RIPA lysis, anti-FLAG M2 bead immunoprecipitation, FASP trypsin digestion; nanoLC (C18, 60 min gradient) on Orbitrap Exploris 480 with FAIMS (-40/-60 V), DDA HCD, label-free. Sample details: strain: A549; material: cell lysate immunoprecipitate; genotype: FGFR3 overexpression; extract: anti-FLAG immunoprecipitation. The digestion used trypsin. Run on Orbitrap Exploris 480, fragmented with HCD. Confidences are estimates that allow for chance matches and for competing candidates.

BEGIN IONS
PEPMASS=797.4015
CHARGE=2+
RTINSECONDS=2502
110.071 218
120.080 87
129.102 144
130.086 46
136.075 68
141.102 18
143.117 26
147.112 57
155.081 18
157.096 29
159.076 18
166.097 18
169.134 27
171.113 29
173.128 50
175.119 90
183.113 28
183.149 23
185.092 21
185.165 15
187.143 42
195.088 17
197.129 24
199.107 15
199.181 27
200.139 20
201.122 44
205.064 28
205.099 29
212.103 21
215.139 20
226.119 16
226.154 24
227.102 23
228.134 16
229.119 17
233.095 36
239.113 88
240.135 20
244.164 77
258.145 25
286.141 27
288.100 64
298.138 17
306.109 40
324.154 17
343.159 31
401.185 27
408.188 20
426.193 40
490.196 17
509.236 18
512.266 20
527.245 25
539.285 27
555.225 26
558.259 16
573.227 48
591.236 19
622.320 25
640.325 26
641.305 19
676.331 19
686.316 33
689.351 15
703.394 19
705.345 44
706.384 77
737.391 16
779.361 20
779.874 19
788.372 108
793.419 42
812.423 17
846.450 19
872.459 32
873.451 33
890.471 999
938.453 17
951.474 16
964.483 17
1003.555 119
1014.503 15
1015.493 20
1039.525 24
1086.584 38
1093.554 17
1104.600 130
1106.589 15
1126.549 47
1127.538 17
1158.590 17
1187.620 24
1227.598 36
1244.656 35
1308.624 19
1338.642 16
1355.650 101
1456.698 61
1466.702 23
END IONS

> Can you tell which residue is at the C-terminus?
Arginine, R.

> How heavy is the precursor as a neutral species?
1592.788 Da, calculated as (m/z − 1.00728) × 2.

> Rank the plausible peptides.
* DGLGM[+15.9949]TLPSPSFTVR: 99%

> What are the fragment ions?
175.119 is y1 | 706.384 is y6 | 793.419 is y7 | 890.471 is y8 | 1003.555 is y9 | 1104.600 is y10 | 286.141 is b3 | 343.159 is b4 | 490.196 is b5 | 872.459 is y8-H2O | 873.451 is y8-NH3 | 1086.584 is y10-H2O | 1244.656 is y12-CH4SO | 527.245 is b6-CH4SO | 573.227 is b6-H2O | 640.325 is b7-CH4SO | 686.316 is b7-H2O | 258.145 is a3 | 143.117 is int. GL-CO | 157.096 is int. PS-CO | 171.113 is int. GL | 173.128 is int. TV-CO | 183.113 is int. TV-H2O | 185.092 is int. PS | 187.143 is int. TL-CO | 197.129 is int. TL-H2O | 201.122 is int. TV | 205.064 is int. GM[+15.9949] | 215.139 is int. TL | 228.134 is int. GLG | 288.100 is int. GM[+15.9949]T-H2O | 306.109 is int. GM[+15.9949]T | 120.080 is imm F

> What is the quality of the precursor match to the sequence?
The computed m/z is 797.4007; the error is therefore +1.0 ppm.

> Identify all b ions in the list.
b3, b4 and b5.

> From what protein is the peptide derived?
Histone lysine demethylase PHF8 (PHF8, Q9UPP1), residues 167 to 181.

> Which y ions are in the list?
y1, y6, y7, y8, y9 and y10.